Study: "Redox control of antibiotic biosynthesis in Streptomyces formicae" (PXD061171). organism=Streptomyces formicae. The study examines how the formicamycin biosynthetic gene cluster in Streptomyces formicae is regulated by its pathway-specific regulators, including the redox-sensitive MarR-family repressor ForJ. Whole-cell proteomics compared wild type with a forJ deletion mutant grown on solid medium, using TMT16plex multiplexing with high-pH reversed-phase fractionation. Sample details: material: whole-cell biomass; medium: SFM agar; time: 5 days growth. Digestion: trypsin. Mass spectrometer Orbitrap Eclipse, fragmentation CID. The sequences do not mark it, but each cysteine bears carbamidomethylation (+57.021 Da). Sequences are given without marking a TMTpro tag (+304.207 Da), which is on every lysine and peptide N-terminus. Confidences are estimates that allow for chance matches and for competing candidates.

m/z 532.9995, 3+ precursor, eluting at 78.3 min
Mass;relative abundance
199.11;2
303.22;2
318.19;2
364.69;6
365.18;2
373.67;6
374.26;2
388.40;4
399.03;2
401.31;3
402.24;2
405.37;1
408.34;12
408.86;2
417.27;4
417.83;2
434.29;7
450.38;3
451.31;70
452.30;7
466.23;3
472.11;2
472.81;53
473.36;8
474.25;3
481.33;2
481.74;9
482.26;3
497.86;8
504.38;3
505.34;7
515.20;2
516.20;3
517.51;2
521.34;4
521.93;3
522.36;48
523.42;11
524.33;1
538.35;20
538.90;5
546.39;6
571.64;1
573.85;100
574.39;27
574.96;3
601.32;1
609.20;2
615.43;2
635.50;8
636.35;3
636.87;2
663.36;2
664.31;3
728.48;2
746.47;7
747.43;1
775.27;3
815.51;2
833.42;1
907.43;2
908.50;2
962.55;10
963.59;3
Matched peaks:
- y1 +K, 451.31
- y2 +A, 522.36
- b5, 746.47
- b7 +SE, 962.55
- y1-NH3, 434.29
- y2-NH3, 505.34
- y4-NH3, 747.43
- y8-H2O^2+, 573.85
- b5-H2O, 728.48
- b6-H2O, 815.51
Call: AGISLSELAK (90%)
PTMs: only the fixed ones | Error: +1.4 ppm | Intensity explained: 48% | Backbone bonds with an ion: 4 of 9 | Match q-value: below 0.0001 | From protein: Putative DNA-binding protein (KY5_4630, A0A291QDK3) | Taxon: Streptomyces formicae